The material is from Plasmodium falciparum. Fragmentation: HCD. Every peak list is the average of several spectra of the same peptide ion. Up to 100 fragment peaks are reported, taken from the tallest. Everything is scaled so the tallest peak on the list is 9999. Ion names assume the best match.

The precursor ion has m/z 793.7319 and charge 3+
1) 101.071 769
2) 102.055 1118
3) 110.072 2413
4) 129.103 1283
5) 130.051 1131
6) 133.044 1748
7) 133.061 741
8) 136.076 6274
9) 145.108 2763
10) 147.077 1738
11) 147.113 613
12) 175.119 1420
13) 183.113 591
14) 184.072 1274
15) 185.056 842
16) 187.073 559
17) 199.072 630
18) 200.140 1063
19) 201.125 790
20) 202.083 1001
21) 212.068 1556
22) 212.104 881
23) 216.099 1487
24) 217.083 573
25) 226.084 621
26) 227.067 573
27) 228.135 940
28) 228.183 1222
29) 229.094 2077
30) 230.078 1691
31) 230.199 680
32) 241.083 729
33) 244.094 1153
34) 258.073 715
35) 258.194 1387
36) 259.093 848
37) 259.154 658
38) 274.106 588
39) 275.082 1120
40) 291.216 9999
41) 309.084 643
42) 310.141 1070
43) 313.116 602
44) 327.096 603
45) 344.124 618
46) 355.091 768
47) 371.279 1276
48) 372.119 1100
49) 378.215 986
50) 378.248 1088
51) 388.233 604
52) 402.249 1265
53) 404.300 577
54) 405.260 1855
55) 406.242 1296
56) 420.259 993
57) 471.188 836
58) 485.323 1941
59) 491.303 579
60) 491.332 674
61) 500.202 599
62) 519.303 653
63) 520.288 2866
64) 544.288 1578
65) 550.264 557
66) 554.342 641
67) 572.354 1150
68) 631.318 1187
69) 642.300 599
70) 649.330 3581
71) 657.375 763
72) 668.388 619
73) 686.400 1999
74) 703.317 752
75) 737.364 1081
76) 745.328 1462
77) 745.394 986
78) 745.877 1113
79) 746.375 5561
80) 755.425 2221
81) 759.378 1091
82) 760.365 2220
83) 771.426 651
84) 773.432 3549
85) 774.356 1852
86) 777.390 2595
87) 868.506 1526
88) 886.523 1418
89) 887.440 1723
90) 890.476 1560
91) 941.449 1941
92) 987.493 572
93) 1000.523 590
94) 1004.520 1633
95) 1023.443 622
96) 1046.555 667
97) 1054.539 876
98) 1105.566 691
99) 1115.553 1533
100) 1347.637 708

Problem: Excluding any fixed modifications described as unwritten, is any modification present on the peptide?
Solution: Yes, it carries an iTRAQ 4-plex tag on the N-terminus, carbamidomethylation on C8 and an iTRAQ 4-plex tag on K18.

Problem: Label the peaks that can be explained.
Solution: 291.216 is y(1)+, 649.330 is y(4)+, 773.432 is b(6)+, 520.288 is y(3)+, 145.108 is intact tag, 777.390 is y(5)+, 755.425 is b(6)-H2O+, 760.365 is y(5)-NH3+, 686.400 is b(5)+, 485.323 is b(3)+, 133.044 is C(cam) immonium, 1004.520 is y(7)+, 890.476 is y(6)+, 868.506 is b(7)-H2O+, 886.523 is b(7)+, 258.194 is b(1)+, 406.242 is y(2)+, 371.279 is b(2)+, 631.318 is y(4)-H2O+, 572.354 is b(4)+, 102.055 is E immonium, 759.378 is y(5)-H2O+, 101.071 is Q immonium, 1105.566 is y(8)+, 230.199 is a(1)+, 1046.555 is b(8)+, 554.342 is b(4)-H2O+, 668.388 is b(5)-H2O+, 388.233 is y(2)-H2O+, 987.493 is y(7)-NH3+

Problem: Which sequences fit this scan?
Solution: (itraq4)-LINSNSLC(cam)NNTNLQENDK(itraq4) [99%]

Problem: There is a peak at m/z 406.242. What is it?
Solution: The ion observed at m/z 406.242 is y(2)+. It represents the last 2 residues (DK), charge 1+.